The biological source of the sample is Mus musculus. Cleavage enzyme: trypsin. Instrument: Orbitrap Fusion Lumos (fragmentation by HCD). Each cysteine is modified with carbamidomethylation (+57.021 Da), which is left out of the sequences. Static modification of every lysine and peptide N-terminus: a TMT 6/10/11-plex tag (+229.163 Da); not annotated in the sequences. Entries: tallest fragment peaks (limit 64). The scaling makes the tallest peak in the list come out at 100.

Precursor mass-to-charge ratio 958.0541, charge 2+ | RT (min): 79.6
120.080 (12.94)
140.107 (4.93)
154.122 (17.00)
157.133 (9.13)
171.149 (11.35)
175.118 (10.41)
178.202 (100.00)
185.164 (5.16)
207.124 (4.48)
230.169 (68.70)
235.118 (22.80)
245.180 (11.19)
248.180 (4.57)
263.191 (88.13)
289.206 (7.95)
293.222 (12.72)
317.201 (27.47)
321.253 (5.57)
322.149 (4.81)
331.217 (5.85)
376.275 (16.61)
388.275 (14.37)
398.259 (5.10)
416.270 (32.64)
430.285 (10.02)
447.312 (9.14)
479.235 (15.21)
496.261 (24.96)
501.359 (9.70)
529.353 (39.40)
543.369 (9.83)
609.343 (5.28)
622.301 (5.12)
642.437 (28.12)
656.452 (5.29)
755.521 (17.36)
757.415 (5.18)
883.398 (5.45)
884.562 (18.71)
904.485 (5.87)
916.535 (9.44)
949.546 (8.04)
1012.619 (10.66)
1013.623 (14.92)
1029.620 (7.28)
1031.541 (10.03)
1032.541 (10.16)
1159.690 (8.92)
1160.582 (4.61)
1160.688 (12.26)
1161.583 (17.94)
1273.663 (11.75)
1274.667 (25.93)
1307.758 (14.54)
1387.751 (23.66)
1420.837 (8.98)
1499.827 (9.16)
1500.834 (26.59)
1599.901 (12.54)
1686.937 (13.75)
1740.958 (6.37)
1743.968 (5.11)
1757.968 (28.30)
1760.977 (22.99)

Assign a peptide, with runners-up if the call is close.
1) SVLLLEQFFLPHSR (confidence 0.99)

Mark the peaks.
175.12 (y1), 496.26 (y4), 609.34 (y5), 1031.54 (y8), 1160.58 (y9), 1273.66 (y10), 1499.83 (y12), 317.20 (b1), 416.27 (b2), 529.35 (b3), 642.44 (b4), 755.52 (b5), 884.56 (b6), 1012.62 (b7), 1159.69 (b8), 479.24 (y4-NH3), 398.26 (b2-H2O), 289.21 (a1), 388.28 (a2), 501.36 (a3), 949.55 (parent-NH3^2+), 322.15 (internal PHS), 120.08 (imm. F), 230.17 (tag ion), 1032.54 (y8 isotope), 1160.69 (b8 isotope)